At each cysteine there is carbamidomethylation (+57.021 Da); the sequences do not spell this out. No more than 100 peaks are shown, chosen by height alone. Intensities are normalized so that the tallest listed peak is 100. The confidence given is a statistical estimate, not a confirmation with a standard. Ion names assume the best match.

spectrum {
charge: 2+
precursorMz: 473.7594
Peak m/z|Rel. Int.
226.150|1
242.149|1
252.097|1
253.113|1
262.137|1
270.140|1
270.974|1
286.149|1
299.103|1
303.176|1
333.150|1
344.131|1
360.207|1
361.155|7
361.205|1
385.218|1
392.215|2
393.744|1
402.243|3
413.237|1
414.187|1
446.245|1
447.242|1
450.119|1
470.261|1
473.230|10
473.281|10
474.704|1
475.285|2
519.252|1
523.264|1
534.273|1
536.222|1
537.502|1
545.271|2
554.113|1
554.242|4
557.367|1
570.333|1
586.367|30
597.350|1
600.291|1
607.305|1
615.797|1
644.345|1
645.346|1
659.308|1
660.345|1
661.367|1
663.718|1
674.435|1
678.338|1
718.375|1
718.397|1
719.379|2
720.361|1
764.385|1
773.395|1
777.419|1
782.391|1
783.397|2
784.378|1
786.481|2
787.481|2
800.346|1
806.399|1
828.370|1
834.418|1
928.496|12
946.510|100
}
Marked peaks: y2+ = 303.176, y3+ = 402.243, y5+ = 586.367, y6+ = 786.481, y6++ = 393.744, b2+ = 361.155, b4+ = 545.271, b5+ = 644.345, y2-NH3+ = 286.149, y3-NH3+ = 385.218, b2-NH3+ = 344.131, a3+ = 446.245, parent+ = 946.510
Candidate: CK(+72.02)LAVQR [75%]
Measured neutral mass: 945.504 Da

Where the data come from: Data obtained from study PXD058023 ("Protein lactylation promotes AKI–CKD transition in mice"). The sample is from Mus musculus. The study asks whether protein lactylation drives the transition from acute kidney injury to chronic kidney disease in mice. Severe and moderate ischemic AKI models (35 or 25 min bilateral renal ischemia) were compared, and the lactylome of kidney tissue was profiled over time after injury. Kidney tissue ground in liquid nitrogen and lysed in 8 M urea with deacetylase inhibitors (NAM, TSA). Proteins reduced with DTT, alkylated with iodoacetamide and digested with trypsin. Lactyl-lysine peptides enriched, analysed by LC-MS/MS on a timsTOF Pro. Experimental condition: material: kidney. Proteolysis: trypsin. The instrument used was timsTOF Pro. The software merged each recognised isotope cluster into one peak at charge 1.